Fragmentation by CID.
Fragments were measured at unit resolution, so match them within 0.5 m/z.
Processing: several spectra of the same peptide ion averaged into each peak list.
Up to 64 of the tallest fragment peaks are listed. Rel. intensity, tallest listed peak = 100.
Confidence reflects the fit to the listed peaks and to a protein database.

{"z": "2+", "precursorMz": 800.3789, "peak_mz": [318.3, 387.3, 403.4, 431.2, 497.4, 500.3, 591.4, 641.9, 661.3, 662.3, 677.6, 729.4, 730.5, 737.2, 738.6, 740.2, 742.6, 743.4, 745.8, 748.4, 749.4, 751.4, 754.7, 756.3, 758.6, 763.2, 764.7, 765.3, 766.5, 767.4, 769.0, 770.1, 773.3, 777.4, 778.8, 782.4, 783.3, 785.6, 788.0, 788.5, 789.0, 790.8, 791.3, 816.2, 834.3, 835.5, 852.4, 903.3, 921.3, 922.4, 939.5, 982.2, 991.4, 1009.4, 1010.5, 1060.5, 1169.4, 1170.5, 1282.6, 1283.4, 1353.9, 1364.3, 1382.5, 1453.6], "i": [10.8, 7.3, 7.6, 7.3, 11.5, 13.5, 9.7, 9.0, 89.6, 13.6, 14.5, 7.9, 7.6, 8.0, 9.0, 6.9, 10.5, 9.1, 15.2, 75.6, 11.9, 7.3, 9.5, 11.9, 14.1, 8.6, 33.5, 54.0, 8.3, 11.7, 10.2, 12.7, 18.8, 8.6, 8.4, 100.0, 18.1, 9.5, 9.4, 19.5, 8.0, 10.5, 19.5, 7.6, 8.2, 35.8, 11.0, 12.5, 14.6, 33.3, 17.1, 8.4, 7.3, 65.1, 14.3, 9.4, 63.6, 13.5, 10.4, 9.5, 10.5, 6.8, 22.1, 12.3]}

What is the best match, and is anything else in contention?
- VFALC[Carbamidomethyl]SSSSPC[Carbamidomethyl]SVAK: very high, 99%

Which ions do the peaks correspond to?
318.3 (b3), 387.3 (y4-NH3), 403.4 (a4), 431.2 (b4), 591.4 (b5), 641.9 (y12++), 661.3 (y6), 662.3 (y6 isotope), 677.6 (y13++), 748.4 (y7), 749.4 (y7 isotope), 765.3 (b7), 791.3 (precursor-H2O++), 834.3 (b8-H2O), 835.5 (y8), 852.4 (b8), 921.3 (b9-H2O), 922.4 (y9), 939.5 (b9), 991.4 (y10-H2O), 1009.4 (y10), 1010.5 (y10 isotope), 1169.4 (y11), 1170.5 (y11 isotope), 1282.6 (y12), 1382.5 (b13), 1453.6 (b14)

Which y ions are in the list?
y6, y7, y8, y9, y10, y11, y12 and y13.